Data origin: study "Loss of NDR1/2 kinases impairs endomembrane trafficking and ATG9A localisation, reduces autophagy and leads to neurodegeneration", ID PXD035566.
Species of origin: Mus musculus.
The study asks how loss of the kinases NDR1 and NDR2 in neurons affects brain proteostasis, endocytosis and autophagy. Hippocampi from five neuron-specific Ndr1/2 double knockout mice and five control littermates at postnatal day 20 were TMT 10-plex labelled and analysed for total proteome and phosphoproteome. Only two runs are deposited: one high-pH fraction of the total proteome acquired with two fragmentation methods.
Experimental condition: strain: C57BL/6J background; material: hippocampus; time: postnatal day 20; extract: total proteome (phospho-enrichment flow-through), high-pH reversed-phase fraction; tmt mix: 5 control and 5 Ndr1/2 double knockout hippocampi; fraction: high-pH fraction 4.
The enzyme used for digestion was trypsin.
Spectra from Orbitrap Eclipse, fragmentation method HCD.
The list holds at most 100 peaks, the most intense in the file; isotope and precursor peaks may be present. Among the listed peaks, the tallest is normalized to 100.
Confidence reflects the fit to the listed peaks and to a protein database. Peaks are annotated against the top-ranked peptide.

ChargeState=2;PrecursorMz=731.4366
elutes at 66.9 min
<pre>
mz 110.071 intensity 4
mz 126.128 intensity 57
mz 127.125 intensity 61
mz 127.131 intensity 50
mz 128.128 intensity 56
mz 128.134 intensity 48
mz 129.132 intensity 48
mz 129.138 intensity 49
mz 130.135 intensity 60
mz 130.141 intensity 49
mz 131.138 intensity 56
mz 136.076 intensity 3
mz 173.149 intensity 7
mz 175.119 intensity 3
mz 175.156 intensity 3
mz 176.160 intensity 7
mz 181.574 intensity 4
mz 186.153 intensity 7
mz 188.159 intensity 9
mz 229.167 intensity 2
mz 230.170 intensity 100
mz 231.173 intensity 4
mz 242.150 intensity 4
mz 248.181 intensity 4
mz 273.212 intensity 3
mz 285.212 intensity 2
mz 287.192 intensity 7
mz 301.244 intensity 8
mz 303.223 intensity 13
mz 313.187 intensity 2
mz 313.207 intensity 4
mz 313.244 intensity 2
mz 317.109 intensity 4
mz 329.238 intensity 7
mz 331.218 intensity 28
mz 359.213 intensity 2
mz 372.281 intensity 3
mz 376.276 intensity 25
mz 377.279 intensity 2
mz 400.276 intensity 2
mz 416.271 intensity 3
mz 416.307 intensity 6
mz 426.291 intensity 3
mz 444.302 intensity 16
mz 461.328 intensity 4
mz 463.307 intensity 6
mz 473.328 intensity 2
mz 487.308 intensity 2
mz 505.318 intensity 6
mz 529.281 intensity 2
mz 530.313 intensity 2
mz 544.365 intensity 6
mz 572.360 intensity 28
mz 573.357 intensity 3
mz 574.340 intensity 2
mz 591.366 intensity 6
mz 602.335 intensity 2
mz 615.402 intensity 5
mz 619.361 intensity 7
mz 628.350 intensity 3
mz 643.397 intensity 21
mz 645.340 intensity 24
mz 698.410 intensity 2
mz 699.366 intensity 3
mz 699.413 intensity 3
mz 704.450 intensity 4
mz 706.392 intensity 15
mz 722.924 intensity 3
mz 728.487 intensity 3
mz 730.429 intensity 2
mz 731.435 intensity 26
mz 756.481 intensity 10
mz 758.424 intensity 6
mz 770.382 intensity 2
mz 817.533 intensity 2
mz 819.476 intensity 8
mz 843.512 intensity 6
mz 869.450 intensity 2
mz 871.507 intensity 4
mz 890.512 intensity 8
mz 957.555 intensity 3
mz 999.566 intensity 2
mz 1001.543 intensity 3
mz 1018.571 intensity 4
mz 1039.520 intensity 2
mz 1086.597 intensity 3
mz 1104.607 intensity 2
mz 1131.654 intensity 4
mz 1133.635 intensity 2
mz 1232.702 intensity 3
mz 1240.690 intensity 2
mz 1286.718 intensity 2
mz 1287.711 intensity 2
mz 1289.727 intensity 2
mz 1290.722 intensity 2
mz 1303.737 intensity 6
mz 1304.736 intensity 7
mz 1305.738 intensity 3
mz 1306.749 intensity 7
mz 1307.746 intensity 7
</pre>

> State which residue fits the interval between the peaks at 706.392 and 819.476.
For a gap of 113.084, the match is leucine or isoleucine (L/I), with residue mass 113.084.

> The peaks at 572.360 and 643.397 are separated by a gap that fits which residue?
The peaks are 71.037 apart, matching alanine (A) with residue mass 71.037.

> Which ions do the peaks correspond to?
| m/z | ion |
|---|---|
| 376.28 | y1 |
| 505.32 | y2 |
| 619.36 | y3 |
| 706.39 | y4 |
| 819.48 | y5 |
| 890.51 | y6 |
| 1018.57 | y7 |
| 1131.65 | y8 |
| 331.22 | b1 |
| 444.30 | b2 |
| 572.36 | b3 |
| 643.40 | b4 |
| 756.48 | b5 |
| 843.51 | b6 |
| 957.56 | b7 |
| 1086.60 | b8 |
| 487.31 | y2-H2O |
| 602.34 | y3-NH3 |
| 1001.54 | y7-NH3 |
| 426.29 | b2-H2O |
| 303.22 | a1 |
| 416.31 | a2 |
| 544.37 | a3 |
| 615.40 | a4 |
| 728.49 | a5 |
| 722.92 | parent-NH3++ |
| 731.44 | parent++ |
| 242.15 | LQ internal |
| 313.19 | LQA internal |
| 230.17 | whole tag |
| 126.13 | reporter ion |
| 127.13 | reporter ion |
| 127.13 | reporter ion |
| 128.13 | reporter ion |
| 128.13 | reporter ion |
| 129.13 | reporter ion |
| 129.14 | reporter ion |
| 130.14 | reporter ion |
| 130.14 | reporter ion |
| 131.14 | reporter ion |
| 231.17 | whole tag isotope |
| 377.28 | y1 isotope |

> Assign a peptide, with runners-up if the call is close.
  [TMT6plex]-TLQALSNEK[TMT6plex], confident, 99%

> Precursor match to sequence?
Theoretical m/z = 731.4375, thus error = -1.2 ppm.

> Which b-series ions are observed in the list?
b1, b2, b3, b4, b5, b6, b7 and b8.

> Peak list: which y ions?
y1, y2, y3, y4, y5, y6, y7 and y8.